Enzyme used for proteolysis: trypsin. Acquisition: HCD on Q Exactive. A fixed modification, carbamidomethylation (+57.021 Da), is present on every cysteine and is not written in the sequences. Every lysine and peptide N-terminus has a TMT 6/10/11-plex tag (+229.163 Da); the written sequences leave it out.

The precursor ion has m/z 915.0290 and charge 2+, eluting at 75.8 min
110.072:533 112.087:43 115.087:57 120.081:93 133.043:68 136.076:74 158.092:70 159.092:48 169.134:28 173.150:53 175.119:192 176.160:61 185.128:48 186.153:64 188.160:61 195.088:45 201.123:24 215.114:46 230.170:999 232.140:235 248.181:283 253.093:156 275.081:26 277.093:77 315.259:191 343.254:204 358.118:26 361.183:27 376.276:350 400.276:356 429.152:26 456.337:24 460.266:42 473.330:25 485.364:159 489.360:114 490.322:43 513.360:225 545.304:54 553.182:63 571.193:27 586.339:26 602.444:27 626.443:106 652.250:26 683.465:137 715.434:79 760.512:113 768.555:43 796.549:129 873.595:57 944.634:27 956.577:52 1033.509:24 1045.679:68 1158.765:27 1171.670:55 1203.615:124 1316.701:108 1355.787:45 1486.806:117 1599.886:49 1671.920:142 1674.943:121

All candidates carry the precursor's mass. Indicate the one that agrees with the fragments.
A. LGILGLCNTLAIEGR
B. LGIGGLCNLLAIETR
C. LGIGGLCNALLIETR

Option A: LGILGLCNTLAIEGR. How many b and y ions match? 17 for A, 6 for B and 6 for C.

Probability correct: 0.99
Assignments: 112.09 is imm(R-NH3), 133.04 is imm(C(cam)), 158.09 is y1-NH3, 175.12 is y1, 215.11 is y2-NH3, 230.17 is tag ion, 232.14 is y2, 315.26 is a1, 343.25 is b1, 361.18 is y3, 400.28 is b2, 485.36 is a3, 513.36 is b3, 545.30 is y5, 626.44 is b4, 683.47 is b5, 768.56 is a6, 796.55 is b6, 956.58 is b7, 1033.51 is y9, 1171.67 is b9, 1203.62 is y11, 1316.70 is y12, 1355.79 is b11, 1486.81 is y14